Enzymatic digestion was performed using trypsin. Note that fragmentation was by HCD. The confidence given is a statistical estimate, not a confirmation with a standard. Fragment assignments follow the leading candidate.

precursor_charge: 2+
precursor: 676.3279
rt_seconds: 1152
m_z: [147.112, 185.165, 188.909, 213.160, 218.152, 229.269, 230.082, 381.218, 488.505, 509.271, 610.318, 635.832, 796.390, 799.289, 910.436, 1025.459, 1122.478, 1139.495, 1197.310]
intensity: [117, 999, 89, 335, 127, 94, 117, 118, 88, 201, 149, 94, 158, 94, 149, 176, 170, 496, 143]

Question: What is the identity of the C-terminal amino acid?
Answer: Lysine, i.e. K.

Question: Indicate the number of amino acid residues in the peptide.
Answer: It has 12 residues.

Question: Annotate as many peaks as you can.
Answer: 185.165 a2, 1139.495 y10, 213.160 b2, 509.271 y4, 1025.459 y9, 1122.478 y10-NH3, 796.390 y7, 910.436 y8, 610.318 y5, 218.152 y2, 381.218 y3, 147.112 y1

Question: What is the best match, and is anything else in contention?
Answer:
1. VINDNDATQYAK | very high, 99%